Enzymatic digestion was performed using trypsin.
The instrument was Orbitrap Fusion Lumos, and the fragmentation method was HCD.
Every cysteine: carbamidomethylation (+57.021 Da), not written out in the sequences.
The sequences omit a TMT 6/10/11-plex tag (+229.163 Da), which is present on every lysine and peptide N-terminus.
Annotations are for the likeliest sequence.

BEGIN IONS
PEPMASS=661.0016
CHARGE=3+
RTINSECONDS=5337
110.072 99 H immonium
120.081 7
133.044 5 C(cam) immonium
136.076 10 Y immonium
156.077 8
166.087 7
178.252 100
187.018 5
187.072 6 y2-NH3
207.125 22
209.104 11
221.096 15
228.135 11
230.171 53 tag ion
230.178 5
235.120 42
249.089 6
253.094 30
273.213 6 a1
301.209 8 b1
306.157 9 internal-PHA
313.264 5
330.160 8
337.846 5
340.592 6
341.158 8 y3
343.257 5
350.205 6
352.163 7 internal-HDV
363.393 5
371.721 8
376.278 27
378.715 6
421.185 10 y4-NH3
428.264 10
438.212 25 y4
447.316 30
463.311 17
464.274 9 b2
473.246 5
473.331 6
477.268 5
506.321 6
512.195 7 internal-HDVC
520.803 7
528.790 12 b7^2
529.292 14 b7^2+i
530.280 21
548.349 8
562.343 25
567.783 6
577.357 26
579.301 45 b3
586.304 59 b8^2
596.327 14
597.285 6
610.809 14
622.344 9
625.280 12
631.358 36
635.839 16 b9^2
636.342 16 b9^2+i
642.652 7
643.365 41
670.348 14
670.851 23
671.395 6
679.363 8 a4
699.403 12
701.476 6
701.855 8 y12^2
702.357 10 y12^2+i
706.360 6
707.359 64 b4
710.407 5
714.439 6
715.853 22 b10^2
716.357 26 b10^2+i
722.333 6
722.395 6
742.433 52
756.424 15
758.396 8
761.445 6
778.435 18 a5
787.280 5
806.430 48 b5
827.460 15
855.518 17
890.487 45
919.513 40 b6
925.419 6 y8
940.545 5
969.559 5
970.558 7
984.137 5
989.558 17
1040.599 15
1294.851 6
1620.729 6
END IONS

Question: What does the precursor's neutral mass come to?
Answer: First m/z − 1.00728, then × 3: 1979.983 Da.

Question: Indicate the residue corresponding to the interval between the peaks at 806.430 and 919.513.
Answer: The separation is 113.083, consistent with leucine or isoleucine (L/I) at residue mass 113.084.

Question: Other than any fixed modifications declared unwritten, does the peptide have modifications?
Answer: No modification to report.

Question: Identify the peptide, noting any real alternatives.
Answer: AYDQVLHDVCLPHAN 99%

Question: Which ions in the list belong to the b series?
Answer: b1, b2, b3, b4, b5, b6, b7, b8, b9 and b10.

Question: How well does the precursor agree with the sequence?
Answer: Theory gives m/z 660.9982; the error is then +5.2 ppm.

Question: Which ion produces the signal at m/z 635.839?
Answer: At m/z 635.839 the ion is b9^2, which denotes the first 9 residues (AYDQVLHDV), charge 2+.